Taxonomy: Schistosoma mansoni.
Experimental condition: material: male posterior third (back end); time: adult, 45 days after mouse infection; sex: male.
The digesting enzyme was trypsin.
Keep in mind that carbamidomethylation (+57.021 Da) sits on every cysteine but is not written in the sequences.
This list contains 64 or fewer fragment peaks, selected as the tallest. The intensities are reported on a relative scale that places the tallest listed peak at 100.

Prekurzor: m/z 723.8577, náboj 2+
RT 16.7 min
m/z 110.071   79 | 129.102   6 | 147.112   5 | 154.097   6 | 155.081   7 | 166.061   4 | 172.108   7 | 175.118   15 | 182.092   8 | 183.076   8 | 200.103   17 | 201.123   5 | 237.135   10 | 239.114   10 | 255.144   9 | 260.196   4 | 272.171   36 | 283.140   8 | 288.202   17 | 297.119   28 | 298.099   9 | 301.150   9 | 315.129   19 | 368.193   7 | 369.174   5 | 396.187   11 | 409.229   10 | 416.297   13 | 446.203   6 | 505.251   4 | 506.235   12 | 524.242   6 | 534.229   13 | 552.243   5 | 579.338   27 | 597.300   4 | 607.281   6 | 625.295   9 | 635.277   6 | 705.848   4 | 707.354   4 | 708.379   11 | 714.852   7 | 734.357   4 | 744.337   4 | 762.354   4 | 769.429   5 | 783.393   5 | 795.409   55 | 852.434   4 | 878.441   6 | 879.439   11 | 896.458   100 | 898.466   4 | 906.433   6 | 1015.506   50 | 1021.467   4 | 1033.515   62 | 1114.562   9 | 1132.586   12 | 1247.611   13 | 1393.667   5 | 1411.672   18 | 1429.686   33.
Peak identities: y1 +R (175.118) | y2 +P (272.171) | y3 +H (409.229) | y5 +GL (579.338) | y6 +E (708.379) | y7 +S (795.409) | y8 +T (896.458) | y9 +H (1033.515) | y10 +V (1132.586) | y11 +D (1247.611) | b2 +QA (200.103) | b3 +D (315.129) | y2-17 (255.144) | y8-18 (878.441) | y9-18 (1015.506) | b2-18 (182.092) | b2-17 (183.076) | b3-18 (297.119) | b4-18 (396.187) | b5-17 (534.229) | b6-17 (635.277) | a2 (172.108) | p-18^2 (714.852) | int(VH) (237.135) | int(HT) (239.114) | Imm-H (110.071)
Rank 1: QADVHTSEGLHPR, probability 99%
Mods: none
Molecular formula: C60H95N21O21
Intensity explained: 69%
Source protein: Putative chaperonin containing t-complex protein 1, zeta subunit, tcpz (G4V5L4)
Residues: 105-117
Taxon: Schistosoma mansoni